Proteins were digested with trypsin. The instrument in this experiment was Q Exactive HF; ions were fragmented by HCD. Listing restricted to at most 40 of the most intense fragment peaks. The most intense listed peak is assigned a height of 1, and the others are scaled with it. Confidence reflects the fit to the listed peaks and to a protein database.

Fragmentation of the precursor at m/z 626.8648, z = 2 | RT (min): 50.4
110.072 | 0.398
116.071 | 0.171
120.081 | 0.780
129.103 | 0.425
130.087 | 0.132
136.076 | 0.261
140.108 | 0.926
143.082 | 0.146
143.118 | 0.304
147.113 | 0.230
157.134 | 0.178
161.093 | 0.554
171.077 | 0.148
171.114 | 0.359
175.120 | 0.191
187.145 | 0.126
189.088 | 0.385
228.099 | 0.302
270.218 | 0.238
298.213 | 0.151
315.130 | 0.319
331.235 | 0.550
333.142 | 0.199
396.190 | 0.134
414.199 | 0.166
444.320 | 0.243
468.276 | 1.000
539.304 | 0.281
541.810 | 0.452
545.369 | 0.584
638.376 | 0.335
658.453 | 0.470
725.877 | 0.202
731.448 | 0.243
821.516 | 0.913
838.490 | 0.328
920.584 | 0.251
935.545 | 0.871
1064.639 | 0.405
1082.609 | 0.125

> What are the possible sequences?
TSGSVYITLK[Propionyl]K, 90%

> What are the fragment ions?
y1-H2O at 129.103 | y1-NH3 at 130.087 | imm Y at 136.076 | y1 at 147.113 | a2 at 161.093 | b2-H2O at 171.077 | b2 at 189.088 | b3-H2O at 228.099 | int LK[Propionyl]-CO at 270.218 | int LK[Propionyl] at 298.213 | b4-H2O at 315.130 | y2 at 331.235 | b4 at 333.142 | b5-H2O at 414.199 | y3 at 444.320 | y4 at 545.369 | y5 at 658.453 | y6 at 821.516 | y7 at 920.584 | y9 at 1064.639

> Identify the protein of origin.
Signal recognition particle 14 kDa protein (SRP14, P37108), residues 22 to 32.

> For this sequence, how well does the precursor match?
The calculated m/z is 626.8610, so the error is +6.1 ppm.

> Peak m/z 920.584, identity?
The ion at m/z 920.584 is y7, corresponding to the last 7 residues (VYITLKK), charge 1+.

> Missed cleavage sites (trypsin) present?
The peptide contains none.